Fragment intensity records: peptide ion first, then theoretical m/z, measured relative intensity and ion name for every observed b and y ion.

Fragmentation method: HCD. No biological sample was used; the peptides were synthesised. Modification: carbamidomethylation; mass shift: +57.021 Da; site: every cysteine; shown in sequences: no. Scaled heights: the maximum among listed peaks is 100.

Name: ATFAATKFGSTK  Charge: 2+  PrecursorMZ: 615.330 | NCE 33
147.113	30	y1
173.092	25	b2
248.160	9	y2
320.160	21	b3
335.193	3	y3
391.198	18	b4
392.214	21	y4
420.235	11	y8++
455.753	30	y9++
529.287	61	y10++
539.282	41	y5
579.811	17	y11++
667.377	25	y6
768.425	57	y7
839.462	100	y8
910.499	85	y9
1057.568	40	y10

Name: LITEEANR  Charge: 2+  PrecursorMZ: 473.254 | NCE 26
175.119	1	y1
227.175	20	b2
289.162	1	y2
309.646	1	y5++
328.223	2	b3
360.199	2	y3
416.712	1	y7++
457.266	1	b4
489.242	12	y4
586.308	1	b5
618.284	11	y5
719.332	100	y6
832.416	5	y7

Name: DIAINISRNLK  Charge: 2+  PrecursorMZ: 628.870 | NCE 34
147.113	22	y1
229.118	81	b2
260.197	7	y2
300.155	100	b3
374.240	3	y3
413.239	9	b4
422.754	13	y7++
479.296	23	y8++
514.814	46	y9++
527.282	4	b5
530.341	5	y4
571.356	10	y10++
617.373	37	y5
640.366	3	b6
730.457	24	y6
844.500	98	y7
883.500	4	b8
957.584	36	y8
997.543	10	b9
1028.621	42	y9
1110.627	5	b10

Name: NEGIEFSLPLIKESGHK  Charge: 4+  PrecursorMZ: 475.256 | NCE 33
147.113	14	y1
244.093	32	b2
284.172	2	y2
301.114	28	b3
336.866	12	y9+++
341.193	1	y3
343.185	2	y6++
399.727	7	y7++
414.198	14	b4
428.225	12	y4
456.269	9	y8++
504.795	100	y9++
543.241	11	b5
557.268	16	y5
561.338	9	y10++
604.854	9	y11++
678.388	5	y12++
685.363	27	y6
777.341	2	b7
798.447	30	y7
799.451	10	y14++
911.531	10	y8
1008.584	16	y9

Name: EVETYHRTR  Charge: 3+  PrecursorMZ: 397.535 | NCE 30
175.119	11	y1
216.638	4	y3++
276.167	4	y2
285.167	19	y4++
366.699	28	y5++
417.222	64	y6++
481.744	100	y7++
531.278	15	y8++

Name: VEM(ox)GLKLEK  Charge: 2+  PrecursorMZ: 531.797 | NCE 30
147.113	48	y1
229.118	85	b2
276.155	15	y2
376.154	9	b3
389.239	24	y3
417.741	73	y7++
433.175	7	b4
458.744	2	b8++
482.263	86	y8++
517.334	20	y4
546.259	8	b5
630.419	7	y5
674.354	2	b6
687.440	74	y6
787.438	10	b7
834.475	100	y7
916.481	18	b8
963.518	26	y8

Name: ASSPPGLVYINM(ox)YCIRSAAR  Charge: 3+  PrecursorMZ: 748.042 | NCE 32
159.076	8	b2
175.119	17	y1
404.225	4	y4
572.273	3	y9++
610.320	4	b7
629.295	11	y10++
685.837	14	y11++
709.388	3	b8
767.369	42	y12++
816.903	33	y13++
873.445	9	y14++
901.956	34	y15++
950.482	100	y16++
996.504	7	y8
999.008	17	y17++
1042.524	5	y18++

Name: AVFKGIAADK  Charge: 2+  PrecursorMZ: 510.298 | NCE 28
147.113	27	y1
171.113	31	b2
262.140	15	y2
318.181	7	b3
333.177	8	y3
344.213	1	b7++
351.711	8	y7++
404.214	14	y4
425.245	100	y8++
446.276	4	b4
474.779	19	y9++
503.298	5	b5
517.298	9	y5
574.320	87	y6
616.382	8	b6
687.419	6	b7
702.414	42	y7
758.456	7	b8
849.483	75	y8
873.483	16	b9
948.551	1	y9

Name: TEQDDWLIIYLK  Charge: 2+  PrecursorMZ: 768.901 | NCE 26
147.113	45	y1
231.098	100	b2
260.197	52	y2
423.260	71	y3
536.344	52	y4
653.856	49	y10++
948.592	52	y7
1178.646	77	y9
1306.704	55	y10
1435.747	59	y11

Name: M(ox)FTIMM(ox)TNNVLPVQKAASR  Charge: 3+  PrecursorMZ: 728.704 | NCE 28
175.119	12	y1
295.111	52	b2
396.159	27	b3
404.225	9	y4
428.754	40	y8++
485.296	16	y9++
532.320	4	y5
648.873	3	y12++
660.379	10	y6
699.397	17	y13++
759.447	3	y7
772.914	32	y14++
838.435	76	y15++
856.500	100	y8
894.977	42	y16++
926.462	11	b16++
945.500	65	y17++
969.584	29	y9
1116.452	3	b9